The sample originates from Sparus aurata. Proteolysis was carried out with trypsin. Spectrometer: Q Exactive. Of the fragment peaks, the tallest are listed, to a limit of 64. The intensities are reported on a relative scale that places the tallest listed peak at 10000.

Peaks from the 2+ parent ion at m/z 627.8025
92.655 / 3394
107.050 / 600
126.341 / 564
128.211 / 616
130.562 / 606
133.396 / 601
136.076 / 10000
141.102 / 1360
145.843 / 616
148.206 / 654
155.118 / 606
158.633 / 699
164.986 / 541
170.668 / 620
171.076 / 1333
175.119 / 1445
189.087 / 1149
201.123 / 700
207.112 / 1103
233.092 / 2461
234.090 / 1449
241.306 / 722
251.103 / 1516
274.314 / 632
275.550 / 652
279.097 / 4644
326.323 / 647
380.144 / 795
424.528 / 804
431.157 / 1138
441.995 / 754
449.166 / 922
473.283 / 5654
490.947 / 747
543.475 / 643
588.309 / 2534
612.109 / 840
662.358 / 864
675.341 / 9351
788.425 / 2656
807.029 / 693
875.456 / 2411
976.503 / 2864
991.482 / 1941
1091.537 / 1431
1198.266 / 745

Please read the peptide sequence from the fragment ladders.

The precursor ion (m/z 627.8025, charge 2+) has a neutral mass of 1253.590 Da.

Series: y; read from: C-terminus; start: water plus a proton (19.018):
y1 175.119: +156.101 = R
y? 473.283: +298.164 = a gap, left open
y? 588.309: +115.026 = D
y? 675.341: +87.032 = S
y? 788.425: +113.084 = L/I
y? 875.456: +87.031 = S
y? 976.503: +101.047 = T
y? 1091.537: +115.034 = D
Beyond the last y ion, up to the whole peptide (MH+): 163.06 = Y

b series read N-terminus first; origin at a proton (1.007):
b2 279.097: +278.090 = a gap that may be D + Y, or F + M, or M + M(+15.99) (this step gives no order)
b3 380.144: +101.047 = T

From these steps alone: YDTSLSD<298.164>R. Read L as L or I.

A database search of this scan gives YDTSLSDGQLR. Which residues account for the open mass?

298.164 Da is GQL, whose residues add up to 298.164.
The whole peptide comes to 1253.589 Da, against 1253.590 measured.

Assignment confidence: very strong
Interpreted peaks:
mz,ion
136.076,Imm-Y
171.076,TS-H2O internal
175.119,y1+
189.087,TS internal
201.123,SL internal
251.103,a2+
279.097,b2+
380.144,b3+
449.166,b4-H2O+
473.283,y4+
588.309,y5+
675.341,y6+
788.425,y7+
875.456,y8+
976.503,y9+
1091.537,y10+